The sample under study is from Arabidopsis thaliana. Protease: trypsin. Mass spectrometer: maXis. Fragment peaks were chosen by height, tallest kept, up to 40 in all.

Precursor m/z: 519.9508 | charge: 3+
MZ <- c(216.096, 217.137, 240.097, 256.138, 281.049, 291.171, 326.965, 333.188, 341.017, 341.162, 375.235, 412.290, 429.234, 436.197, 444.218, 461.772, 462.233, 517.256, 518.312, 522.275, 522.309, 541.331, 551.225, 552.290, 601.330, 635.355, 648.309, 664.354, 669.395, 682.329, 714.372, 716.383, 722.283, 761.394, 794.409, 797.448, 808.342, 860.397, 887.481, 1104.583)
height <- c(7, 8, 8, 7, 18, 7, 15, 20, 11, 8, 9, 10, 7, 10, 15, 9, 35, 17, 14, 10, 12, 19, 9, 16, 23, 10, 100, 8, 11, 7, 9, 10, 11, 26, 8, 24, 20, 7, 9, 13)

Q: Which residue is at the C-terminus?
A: Arginine (R).

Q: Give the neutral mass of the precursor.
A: In daltons, 1556.831, from (m/z − 1.00728) × 3.

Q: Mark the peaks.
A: 333.188 y3; 462.233 y4; 648.309 y5; 761.394 y6; 412.290 b4; 541.331 b5; 669.395 b6; 797.448 b7; 444.218 y4-H2O

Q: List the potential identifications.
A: KLGIEQQLWEASR - almost certain

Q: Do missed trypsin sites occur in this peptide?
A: Yes; the enzyme missed 1, after K1.